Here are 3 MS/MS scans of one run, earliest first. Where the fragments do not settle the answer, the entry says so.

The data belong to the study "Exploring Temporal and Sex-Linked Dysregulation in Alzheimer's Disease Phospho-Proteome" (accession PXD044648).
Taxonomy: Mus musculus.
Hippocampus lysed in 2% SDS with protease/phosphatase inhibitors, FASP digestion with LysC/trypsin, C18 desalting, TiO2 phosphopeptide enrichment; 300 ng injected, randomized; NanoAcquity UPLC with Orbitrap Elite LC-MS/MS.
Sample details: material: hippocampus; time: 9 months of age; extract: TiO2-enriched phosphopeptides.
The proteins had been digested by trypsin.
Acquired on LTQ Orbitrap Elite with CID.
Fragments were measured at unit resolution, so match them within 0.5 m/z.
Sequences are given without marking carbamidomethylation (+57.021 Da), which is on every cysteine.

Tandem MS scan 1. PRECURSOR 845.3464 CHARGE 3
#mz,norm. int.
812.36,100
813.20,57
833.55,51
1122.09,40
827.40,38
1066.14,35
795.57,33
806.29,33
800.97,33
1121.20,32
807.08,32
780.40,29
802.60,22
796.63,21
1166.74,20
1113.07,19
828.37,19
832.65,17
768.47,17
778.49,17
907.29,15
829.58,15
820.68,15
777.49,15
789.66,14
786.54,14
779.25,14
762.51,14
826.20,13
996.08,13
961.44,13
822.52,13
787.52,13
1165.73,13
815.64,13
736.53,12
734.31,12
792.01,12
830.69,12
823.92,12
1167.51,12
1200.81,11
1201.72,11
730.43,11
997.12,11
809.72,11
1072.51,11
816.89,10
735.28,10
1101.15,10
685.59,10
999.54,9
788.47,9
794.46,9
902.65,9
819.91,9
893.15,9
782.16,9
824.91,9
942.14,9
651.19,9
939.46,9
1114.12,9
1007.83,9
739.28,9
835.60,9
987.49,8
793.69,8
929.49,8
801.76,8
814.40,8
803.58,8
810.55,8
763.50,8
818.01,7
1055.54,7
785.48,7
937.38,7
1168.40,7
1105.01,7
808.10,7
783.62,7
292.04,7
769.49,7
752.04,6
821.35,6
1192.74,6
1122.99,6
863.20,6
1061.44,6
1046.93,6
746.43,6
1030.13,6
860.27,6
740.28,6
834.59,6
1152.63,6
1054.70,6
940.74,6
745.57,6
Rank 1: unassigned

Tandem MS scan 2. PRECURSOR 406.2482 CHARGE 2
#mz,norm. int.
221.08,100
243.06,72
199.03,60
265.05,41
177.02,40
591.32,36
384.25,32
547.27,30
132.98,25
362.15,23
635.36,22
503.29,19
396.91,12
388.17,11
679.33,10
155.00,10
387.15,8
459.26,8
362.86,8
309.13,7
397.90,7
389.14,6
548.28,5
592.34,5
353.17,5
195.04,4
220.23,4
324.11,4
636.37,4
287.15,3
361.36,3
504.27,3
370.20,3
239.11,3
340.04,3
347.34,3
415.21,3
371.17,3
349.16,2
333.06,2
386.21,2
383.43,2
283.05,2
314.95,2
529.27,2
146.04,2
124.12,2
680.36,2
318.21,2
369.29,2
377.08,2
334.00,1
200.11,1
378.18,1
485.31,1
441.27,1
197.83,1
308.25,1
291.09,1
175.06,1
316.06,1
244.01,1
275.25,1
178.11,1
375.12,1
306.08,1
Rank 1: TPKPRGR (uncertain, 40%); alternatively something else (uncertain, 60%)
Fragment annotation: 388.17 -> y3, 243.06 -> y4++, 199.03 -> b2, 370.20 -> y3-H2O, 309.13 -> b3-H2O

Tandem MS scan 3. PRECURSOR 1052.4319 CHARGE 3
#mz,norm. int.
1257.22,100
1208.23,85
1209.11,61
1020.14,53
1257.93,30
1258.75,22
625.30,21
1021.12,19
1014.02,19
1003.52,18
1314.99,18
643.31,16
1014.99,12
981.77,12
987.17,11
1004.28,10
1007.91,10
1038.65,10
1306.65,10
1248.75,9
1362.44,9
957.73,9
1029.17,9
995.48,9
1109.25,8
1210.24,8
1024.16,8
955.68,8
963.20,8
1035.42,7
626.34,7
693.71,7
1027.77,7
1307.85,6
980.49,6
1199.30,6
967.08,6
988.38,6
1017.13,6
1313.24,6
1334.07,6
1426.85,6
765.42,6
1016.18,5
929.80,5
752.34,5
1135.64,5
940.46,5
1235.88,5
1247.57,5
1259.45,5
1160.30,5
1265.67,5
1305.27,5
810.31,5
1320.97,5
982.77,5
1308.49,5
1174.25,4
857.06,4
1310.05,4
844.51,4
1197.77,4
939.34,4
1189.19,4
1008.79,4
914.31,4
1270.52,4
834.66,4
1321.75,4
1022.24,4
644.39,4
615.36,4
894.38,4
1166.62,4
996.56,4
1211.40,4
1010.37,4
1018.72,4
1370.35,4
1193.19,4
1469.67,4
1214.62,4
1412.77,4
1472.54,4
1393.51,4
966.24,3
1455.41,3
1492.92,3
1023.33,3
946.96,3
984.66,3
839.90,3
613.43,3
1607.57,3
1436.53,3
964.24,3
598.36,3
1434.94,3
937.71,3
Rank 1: unidentified